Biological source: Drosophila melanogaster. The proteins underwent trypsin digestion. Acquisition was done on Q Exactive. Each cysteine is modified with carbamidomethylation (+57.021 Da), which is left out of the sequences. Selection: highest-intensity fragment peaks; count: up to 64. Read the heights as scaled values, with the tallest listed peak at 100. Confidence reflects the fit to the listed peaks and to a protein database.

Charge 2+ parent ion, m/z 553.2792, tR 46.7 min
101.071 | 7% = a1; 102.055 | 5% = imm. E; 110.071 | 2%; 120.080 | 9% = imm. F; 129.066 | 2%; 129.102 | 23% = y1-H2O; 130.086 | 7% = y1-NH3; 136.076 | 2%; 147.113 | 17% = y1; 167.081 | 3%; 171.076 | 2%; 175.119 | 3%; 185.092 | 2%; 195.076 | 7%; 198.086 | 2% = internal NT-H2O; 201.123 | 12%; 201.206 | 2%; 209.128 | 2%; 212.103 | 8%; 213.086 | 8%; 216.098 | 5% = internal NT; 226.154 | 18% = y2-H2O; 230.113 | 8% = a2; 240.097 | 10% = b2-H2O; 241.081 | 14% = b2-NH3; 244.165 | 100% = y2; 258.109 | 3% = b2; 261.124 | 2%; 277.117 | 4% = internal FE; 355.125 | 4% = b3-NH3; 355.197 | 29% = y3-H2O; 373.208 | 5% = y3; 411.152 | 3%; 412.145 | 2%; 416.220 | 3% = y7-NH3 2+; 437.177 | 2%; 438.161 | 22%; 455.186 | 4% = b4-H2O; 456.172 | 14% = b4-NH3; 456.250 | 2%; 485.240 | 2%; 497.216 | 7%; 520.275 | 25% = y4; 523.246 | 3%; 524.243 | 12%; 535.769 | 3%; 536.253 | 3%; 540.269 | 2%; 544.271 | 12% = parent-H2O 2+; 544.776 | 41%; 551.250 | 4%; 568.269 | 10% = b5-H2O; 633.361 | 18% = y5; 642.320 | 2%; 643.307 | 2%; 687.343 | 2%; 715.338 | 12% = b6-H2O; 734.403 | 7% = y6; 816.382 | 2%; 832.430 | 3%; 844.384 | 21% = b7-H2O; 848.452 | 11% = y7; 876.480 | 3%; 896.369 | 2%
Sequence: QENTLFEPK, 99%
Chemical formula: C49H76N12O17
Monoisotopic mass: 1104.5451 Da
Protein: RING-type E3 ubiquitin transferase (Kpc1, Q9VFC4)
Residues: 1032-1040
Protein's organism: Drosophila melanogaster
Measured neutral mass: 1104.544 Da
Residues the ladder does not order: Q1-E2